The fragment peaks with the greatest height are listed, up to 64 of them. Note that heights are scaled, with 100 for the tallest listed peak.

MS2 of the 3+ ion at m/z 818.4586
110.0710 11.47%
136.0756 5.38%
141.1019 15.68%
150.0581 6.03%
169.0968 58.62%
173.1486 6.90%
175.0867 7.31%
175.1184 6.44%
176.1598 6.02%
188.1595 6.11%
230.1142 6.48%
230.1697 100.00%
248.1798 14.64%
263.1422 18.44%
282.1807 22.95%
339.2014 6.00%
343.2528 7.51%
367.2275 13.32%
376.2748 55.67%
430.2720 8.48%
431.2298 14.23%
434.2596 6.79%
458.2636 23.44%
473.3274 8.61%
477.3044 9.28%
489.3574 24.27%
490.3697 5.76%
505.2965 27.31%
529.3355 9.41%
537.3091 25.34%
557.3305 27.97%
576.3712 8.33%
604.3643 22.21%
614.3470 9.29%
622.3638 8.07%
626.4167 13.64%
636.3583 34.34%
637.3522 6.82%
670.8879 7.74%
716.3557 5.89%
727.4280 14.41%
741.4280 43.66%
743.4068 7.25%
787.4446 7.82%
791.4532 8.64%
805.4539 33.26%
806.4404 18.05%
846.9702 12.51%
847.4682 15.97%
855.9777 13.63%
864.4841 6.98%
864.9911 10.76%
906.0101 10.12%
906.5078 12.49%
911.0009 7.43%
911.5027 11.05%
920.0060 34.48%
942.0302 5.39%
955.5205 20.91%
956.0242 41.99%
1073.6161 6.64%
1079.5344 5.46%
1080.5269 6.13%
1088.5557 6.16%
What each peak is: {"110.07": "imm H", "136.08": "imm Y", "150.06": "y1", "230.17": "tag ion", "263.14": "y2", "282.18": "internal AIP", "339.20": "internal PIQ", "367.23": "b1", "431.23": "y4", "537.31": "b5++", "636.36": "b7++", "716.36": "b4", "741.43": "b9++", "743.41": "y7", "805.45": "b10++", "846.97": "b11-H2O++", "847.47": "b11-NH3++", "855.98": "b11++", "911.00": "b12-H2O++", "911.50": "b12-NH3++", "920.01": "b12++", "955.52": "b13++", "956.02": "b13++ isotope", "1073.62": "b5"}
Call: (+229.16)-HGYEK(+229.16)PTPIQTQAIPAIM (confidence 99%)
Modified residues: a TMT 6/10/11-plex tag on the N-terminus and a TMT 6/10/11-plex tag on K5 | Formula: C106[13C]8H183N25[15N]2O30S | Share of listed intensity explained: 49% | Cleavages seen: 12 of 17 | Neutral mass: 2452.354 Da | Residues whose order the peaks leave open: G2-E4, P6-T7, P8-I9, P15-A16

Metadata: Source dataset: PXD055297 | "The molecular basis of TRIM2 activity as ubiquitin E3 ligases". Organisms in this study: Homo sapiens and Mus musculus. Sample conditions: method: TMT isobaric labelling, high pH reversed-phase fractionation, nanoLC-MS/MS DDA; fraction: fraction 3. The digest was prepared with trypsin. Fragmentation mode: HCD.